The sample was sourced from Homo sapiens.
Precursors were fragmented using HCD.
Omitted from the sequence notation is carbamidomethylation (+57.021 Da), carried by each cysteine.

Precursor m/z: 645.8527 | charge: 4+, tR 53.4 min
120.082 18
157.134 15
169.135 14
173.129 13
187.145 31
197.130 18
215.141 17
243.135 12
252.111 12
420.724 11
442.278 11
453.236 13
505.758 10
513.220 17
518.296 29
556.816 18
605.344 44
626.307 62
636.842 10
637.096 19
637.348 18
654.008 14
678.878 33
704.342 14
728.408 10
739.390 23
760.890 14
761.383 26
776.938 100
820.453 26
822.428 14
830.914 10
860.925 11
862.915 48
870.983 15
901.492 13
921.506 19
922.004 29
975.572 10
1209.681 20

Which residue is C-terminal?
R (arginine).

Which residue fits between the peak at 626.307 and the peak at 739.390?
Gap of 113.083 observed, consistent with residue mass 113.084 for leucine or isoleucine (L/I).

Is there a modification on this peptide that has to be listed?
None to report.

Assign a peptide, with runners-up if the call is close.
NHFNLLTTSPVFPHYIEKPLGR
Probability: 99%

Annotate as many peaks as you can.
776.938 y13++; 626.307 b5+; 605.344 y10++; 678.878 y11++; 187.145 int. LT-CO; 922.004 y16++ isotope; 518.296 y13+++; 820.453 y14++; 739.390 b6+; 1209.681 y10+; 921.506 y16++; 120.082 imm(F); 197.130 int. PV; 556.816 y9++; 215.141 int. LT; 513.220 b4+; 870.983 y15++; 822.428 b7-H2O+; 169.135 int. PV-CO; 252.111 b2+; 243.135 int. IE; 420.724 b7++; 442.278 y4+; 505.758 b9-H2O++; 975.572 y8+; 728.408 y12++

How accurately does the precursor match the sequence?
The deviation from the calculated m/z of 645.8485 is +6.5 ppm.

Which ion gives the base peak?
Peak at m/z 776.938, assigned y13++: the last 13 residues (PVFPHYIEKPLGR), charge 2+.

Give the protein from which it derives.
Tripartite motif-containing protein 43B (TRIM43B, A6NCK2), residues 381 to 402 (other genes whose proteins hold it: 1).

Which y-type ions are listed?
y4, y8, y9, y10, y11, y12, y13, y14, y15 and y16.